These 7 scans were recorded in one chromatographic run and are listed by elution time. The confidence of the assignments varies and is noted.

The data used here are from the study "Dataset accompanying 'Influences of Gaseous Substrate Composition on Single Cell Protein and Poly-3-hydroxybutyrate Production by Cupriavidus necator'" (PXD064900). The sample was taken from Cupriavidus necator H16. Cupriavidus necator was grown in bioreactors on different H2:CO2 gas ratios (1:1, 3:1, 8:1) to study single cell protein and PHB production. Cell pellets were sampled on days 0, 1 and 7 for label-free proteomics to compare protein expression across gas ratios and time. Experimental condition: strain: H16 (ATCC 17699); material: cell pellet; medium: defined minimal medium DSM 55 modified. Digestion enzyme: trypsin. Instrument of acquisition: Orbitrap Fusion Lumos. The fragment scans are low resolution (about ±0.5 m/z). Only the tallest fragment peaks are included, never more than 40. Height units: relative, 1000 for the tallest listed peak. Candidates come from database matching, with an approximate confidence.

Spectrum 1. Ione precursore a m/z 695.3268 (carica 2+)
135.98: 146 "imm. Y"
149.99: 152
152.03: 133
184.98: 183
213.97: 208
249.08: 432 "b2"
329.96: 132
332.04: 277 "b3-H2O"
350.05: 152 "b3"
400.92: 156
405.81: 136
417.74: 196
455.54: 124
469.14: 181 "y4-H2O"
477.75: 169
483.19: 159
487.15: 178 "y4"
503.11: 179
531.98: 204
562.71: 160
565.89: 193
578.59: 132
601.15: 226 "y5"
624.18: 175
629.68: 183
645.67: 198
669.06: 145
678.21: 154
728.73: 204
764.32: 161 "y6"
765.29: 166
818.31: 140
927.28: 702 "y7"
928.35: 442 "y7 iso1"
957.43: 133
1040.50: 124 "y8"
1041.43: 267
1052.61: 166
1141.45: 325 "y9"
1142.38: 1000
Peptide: TM[Oxidation]TLYYNPQSR
ID confidence: 99%
Modified residues: oxidation on M2
Formula: C60H92N16O20S
Calculated monoisotopic mass: 1388.6395 Da
Error: -0.3 ppm
Observed mass: 1388.639 Da
Order not shown by the fragments: T1-M2, P8-R11

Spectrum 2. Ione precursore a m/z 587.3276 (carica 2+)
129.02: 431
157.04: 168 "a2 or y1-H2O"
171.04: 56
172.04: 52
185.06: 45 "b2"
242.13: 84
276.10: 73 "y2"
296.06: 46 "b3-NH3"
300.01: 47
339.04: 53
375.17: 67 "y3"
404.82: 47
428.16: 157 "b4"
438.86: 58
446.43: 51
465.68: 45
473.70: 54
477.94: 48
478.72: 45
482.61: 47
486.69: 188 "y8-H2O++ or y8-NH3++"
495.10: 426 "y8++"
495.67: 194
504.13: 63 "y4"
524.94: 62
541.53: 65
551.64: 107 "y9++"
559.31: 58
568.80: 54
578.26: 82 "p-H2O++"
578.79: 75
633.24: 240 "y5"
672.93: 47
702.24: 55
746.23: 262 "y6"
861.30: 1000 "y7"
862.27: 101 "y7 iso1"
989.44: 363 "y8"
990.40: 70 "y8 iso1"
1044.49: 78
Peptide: ALKDLEEVTR
ID confidence: 99%
Modified residues: none
Formula: C50H88N14O18
Calculated monoisotopic mass: 1172.6401 Da
Error: +0.5 ppm
Observed mass: 1172.641 Da
Order not shown by the fragments: T9-R10

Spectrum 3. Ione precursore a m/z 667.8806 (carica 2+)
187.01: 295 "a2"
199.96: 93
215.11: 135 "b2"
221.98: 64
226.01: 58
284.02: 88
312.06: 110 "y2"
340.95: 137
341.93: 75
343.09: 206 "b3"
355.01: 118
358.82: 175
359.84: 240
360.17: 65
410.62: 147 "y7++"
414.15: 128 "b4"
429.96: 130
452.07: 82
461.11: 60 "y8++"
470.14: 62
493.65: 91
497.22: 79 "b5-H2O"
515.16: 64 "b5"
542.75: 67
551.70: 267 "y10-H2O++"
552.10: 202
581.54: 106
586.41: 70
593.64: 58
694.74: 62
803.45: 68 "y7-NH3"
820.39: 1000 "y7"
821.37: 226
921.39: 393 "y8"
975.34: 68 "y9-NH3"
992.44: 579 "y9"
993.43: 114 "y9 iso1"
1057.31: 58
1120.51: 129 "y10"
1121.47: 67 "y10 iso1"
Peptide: TLQATPLNAIHR
ID confidence: 90%
Modified residues: none
Formula: C58H99N19O17
Calculated monoisotopic mass: 1333.7466 Da
Error: +0.0 ppm
Observed mass: 1333.747 Da
Order not shown by the fragments: T1-L2, P6-I10, H11-R12

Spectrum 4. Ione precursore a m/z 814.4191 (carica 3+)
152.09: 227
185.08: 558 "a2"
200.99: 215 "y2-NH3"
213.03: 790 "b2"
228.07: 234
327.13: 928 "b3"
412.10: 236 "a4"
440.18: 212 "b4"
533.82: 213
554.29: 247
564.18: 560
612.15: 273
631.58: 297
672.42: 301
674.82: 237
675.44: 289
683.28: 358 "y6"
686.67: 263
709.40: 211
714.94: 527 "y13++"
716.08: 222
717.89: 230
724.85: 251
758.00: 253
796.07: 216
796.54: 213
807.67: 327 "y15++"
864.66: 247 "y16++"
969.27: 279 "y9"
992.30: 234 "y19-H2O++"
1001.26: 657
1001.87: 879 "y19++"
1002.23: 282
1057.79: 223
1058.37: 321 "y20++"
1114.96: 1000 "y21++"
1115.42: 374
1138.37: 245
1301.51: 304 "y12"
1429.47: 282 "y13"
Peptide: IVNISSVNGQKGQFGQTNYSTAK
ID confidence: 90%
Modified residues: none
Formula: C105H169N31O36
Calculated monoisotopic mass: 2440.2347 Da
Error: +0.3 ppm
Observed mass: 2440.235 Da
Order not shown by the fragments: I1-V2, S5-V7, G9-Q10, G12-F14, G15-T17, N18-K23

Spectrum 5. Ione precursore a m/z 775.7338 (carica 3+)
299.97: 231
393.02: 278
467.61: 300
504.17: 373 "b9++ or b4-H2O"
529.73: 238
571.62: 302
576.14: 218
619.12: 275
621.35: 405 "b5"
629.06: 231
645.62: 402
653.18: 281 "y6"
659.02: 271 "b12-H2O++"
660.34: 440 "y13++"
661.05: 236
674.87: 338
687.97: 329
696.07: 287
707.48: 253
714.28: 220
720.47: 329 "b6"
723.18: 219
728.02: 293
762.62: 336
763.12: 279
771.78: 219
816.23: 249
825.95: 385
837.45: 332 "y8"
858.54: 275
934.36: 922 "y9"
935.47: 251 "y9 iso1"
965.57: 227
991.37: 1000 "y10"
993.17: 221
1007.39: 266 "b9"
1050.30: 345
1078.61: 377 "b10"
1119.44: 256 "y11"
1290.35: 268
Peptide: TTYRVVATDAQQGPALANYASK
ID confidence: 90%
Modified residues: none
Formula: C101H161N29O34
Calculated monoisotopic mass: 2324.1761 Da
Error: +1.5 ppm
Observed mass: 2324.180 Da
Order not shown by the fragments: T1-V5, A7-D9, A15-L16, A17-K22

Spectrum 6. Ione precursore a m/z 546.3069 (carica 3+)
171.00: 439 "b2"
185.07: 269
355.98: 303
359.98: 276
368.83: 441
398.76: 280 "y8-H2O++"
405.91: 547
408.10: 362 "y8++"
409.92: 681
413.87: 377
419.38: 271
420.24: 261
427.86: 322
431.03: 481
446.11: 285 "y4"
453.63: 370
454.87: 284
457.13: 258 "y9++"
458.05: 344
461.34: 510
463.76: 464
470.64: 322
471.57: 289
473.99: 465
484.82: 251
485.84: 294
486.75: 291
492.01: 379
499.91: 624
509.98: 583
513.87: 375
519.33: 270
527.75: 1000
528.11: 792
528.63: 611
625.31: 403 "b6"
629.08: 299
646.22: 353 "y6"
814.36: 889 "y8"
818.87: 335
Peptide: LGFVHAVVPAEALDAK
ID confidence: 90%
Modified residues: none
Formula: C76H121N19O21
Calculated monoisotopic mass: 1635.8984 Da
Error: +0.3 ppm
Observed mass: 1635.899 Da
Order not shown by the fragments: L1-G2, F3-A6, P9-A10, E11-A12, L13-K16

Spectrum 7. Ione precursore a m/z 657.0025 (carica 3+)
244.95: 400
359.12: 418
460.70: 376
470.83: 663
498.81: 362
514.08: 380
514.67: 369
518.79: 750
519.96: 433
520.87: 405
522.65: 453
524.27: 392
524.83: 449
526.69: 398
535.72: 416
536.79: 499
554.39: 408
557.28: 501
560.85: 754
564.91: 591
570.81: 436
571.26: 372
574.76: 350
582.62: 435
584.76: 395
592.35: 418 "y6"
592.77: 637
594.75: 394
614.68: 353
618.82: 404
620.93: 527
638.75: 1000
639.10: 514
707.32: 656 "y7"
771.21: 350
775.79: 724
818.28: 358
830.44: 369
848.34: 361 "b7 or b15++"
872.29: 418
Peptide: EKIEQYGLTAEDLGFGAK
ID confidence: 60%
Observed mass: 1967.986 Da